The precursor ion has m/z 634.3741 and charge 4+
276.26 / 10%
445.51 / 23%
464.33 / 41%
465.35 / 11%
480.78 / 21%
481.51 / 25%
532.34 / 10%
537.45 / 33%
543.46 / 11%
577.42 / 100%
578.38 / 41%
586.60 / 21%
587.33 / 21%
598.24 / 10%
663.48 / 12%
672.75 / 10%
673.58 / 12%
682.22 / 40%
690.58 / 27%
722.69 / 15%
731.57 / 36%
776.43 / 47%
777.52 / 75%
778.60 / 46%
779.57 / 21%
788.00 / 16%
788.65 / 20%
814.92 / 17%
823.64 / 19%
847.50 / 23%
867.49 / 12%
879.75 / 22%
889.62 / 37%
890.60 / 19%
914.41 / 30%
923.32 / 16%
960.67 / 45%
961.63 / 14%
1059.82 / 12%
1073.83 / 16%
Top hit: FDRPFLIAIVLKDTQSIIFLGK [0.99]
PTMs: none
Calculated monoisotopic mass: 2533.4672 Da
Error: +0.0 ppm
Explained intensity: 73%
Bonds covered: 10 of 21
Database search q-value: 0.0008
Protein match: Serpin domain-containing protein (JEQ12_008022, A0A835ZPL0)
Residues: 381-402
Taxon: Ovis aries
Precursor neutral mass: 2533.467 Da
Residues whose order the peaks leave open: F1-F5, L11-Q15, F19-K22
Annotation:
b7(2+)	445.51
y4	464.33
y4+i	465.35
b8(2+)	480.78
b9(2+)	537.45
y5	577.42
y5+i	578.38
b5	663.48
y12(2+)	682.22
y6	690.58
y13-H2O(2+)	722.69
y13(2+)	731.57
b6	776.43
y7	777.52
y7+i	778.60
y14(2+)	788.00
y15(2+)	823.64
b15(2+)	879.75
b7	889.62
b7+i	890.60
b16(2+)	923.32
b8	960.67
b8+i	961.63

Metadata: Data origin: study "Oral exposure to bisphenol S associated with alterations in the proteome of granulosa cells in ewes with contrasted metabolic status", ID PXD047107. Organism: Ovis aries. The peptides come from proteins digested with trypsin. The mass spectrometer used for acquisition was LTQ Orbitrap Velos. Fragment m/z values are accurate only to about 0.5.